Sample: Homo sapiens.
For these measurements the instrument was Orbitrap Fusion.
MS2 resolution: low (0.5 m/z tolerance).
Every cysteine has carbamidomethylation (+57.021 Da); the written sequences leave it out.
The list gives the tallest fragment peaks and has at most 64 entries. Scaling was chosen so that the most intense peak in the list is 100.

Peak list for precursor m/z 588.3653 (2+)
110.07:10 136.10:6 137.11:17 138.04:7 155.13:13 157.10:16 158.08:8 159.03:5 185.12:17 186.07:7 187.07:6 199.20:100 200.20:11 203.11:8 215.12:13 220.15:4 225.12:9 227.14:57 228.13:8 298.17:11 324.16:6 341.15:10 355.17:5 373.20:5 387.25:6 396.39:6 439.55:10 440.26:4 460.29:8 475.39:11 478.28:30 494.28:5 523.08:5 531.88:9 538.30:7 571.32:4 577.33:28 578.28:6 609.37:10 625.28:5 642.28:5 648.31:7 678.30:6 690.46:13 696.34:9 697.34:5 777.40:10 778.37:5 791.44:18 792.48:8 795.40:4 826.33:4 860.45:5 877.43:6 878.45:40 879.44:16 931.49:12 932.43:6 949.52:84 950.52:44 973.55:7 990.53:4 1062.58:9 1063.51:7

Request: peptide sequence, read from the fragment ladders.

With a charge of 2+, the precursor at m/z 588.3653 amounts to 1174.716 Da as a neutral molecule.

In the y series, reading runs from the C-terminus and begins at water plus a proton (19.018):
y ion 155.13: +136.11 = residues left unassigned
y ion 341.15: +186.02 = tentatively W, or A + D, or E + G, or S + V, order unknown
y ion 478.28: +137.13 = H
y ion 577.33: +99.05 = V
y ion 690.46: +113.13 = L/I
y ion 791.44: +100.98 = T
y ion 878.45: +87.01 = S
y ion 949.52: +71.07 = A
y ion 1062.58: +113.06 = L/I
End of the y ladder to MH+: 113.14 = L/I

Reading from the N-terminal end, the b series starts at a proton (1.007):
b2 227.14: +226.13 = tentatively E + P, or L/I + L/I, order unknown
b3 298.17: +71.03 = A

Combined: LLASTLVH<gap 186.02><gap 136.11>. These steps give only the mass of each gap. L is written for L/I.

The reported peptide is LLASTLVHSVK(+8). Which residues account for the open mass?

SV accounts for the 186.02 gap (calc. 186.100).
K(+8) accounts for the 136.11 gap (calc. 136.109).
Calculated mass 1174.717 Da; observed 1174.716 Da.

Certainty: firm
Interpreted peaks: Imm-H (110.07) | y1-18 (137.11) | y1 (155.13) | a2 (199.20) | b2 (227.14) | b3 (298.17) | y3-17 (324.16) | y3 (341.15) | y7^2+ (396.39) | y4-18 (460.29) | y9^2+ (475.39) | y4 (478.28) | y10^2+ (531.88) | a6 (571.32) | y5 (577.33) | y5 M+1 (578.28) | y6 (690.46) | y7 (791.44) | y7 M+1 (792.48) | y8-18 (860.45) | y8 (878.45) | y8 M+1 (879.44) | y9-18 (931.49) | y9 (949.52) | y9 M+1 (950.52) | y10 (1062.58) | y10 M+1 (1063.51)